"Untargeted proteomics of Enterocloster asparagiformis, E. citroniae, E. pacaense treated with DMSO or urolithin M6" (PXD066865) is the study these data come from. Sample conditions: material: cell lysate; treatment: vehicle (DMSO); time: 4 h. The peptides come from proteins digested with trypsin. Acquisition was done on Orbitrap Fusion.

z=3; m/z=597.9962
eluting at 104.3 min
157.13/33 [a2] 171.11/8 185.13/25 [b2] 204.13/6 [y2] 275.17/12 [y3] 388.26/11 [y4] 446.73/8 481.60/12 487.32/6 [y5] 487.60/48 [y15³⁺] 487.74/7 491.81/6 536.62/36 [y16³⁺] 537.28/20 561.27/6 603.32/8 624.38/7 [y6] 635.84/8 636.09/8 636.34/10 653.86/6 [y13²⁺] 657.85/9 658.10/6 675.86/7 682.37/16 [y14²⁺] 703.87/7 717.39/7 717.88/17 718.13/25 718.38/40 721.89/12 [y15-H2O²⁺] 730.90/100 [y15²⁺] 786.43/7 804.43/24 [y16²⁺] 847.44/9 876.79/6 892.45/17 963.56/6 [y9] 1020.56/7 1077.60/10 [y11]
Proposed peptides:
- AIFPGTQGGPLEHVIAGK | 99%
Modified residues: none
Elemental formula: C82H130N22O23
Intensity explained: 58%
Order taken from the database: A1-I2, T6-Q7, P10-E12, G17-K18